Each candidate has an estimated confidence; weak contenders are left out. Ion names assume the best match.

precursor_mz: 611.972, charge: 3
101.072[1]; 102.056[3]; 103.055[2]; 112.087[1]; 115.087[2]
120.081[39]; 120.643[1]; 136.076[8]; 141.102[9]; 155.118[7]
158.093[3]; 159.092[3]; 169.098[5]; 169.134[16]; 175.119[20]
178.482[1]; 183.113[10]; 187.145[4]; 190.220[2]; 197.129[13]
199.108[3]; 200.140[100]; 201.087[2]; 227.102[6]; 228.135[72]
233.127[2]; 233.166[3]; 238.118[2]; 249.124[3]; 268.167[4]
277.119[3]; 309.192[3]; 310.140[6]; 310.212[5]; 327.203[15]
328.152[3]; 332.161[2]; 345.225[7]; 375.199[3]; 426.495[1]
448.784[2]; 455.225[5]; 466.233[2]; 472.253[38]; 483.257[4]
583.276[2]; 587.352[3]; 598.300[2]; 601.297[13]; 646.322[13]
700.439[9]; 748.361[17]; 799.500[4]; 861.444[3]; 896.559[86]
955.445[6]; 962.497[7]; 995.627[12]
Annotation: 102.056 imm E; 112.087 imm R-NH3; 120.081 imm F; 136.076 imm Y; 158.093 y1-NH3; 175.119 y1; 233.127 a2; 310.140 internal-PET-H2O; 328.152 internal-PET; 332.161 b3; 375.199 y3; 455.225 y4-NH3; 472.253 y4; 483.257 internal-PASLN; 601.297 y5; 646.322 b6; 748.361 y6; 861.444 y7; 955.445 b9-H2O; 962.497 y8
Hits:
- YPASLNPETLFEPAER - firm
Mods: none
Elemental formula: C83H124N20O27
Theoretical neutral mass: 1832.8945 Da
Intensity explained: 31%
Bond coverage: 9 of 15
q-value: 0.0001

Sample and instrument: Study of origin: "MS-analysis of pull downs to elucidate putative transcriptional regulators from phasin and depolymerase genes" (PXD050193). The sample is from Cupriavidus necator H16. Experimental condition: strain: Re2058/pCB113 (derived from H16); material: promoter pull-down eluate from crude protein extract; medium: mineral salts medium with canola oil and urea; treatment: promoter DNA pull-down. Protease used: trypsin. MS/MS acquired on Q Exactive HF. Note that fragments of known charge are reported as if singly charged.